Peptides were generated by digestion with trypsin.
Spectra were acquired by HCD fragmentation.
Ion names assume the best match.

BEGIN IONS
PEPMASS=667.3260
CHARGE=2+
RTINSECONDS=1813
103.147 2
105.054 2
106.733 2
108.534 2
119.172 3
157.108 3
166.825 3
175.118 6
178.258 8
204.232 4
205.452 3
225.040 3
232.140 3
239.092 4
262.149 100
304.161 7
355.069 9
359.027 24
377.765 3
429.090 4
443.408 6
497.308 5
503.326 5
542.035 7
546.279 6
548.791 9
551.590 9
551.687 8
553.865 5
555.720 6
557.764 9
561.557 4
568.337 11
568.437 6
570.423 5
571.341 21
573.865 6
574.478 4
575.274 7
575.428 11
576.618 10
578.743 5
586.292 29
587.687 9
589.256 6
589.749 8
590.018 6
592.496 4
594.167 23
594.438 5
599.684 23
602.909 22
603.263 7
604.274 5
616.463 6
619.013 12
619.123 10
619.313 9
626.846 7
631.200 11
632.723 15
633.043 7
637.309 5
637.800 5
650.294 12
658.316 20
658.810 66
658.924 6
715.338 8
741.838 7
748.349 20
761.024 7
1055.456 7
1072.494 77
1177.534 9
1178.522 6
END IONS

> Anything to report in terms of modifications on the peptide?
No.

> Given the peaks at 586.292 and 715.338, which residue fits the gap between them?
Gap 129.046: glutamate (E), residue mass 129.043.

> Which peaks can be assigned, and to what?
m/z 175.118: y1
m/z 262.149: y2
m/z 619.313: y5
m/z 748.349: y6
m/z 1177.534: y10
m/z 586.292: b5
m/z 715.338: b6
m/z 1072.494: b9
m/z 157.108: y1-18
m/z 658.316: p-18^2
m/z 658.810: p-17^2

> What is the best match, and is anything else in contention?
RNLSDEKNDSR (very strong, 98%)

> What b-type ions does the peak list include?
b5, b6 and b9.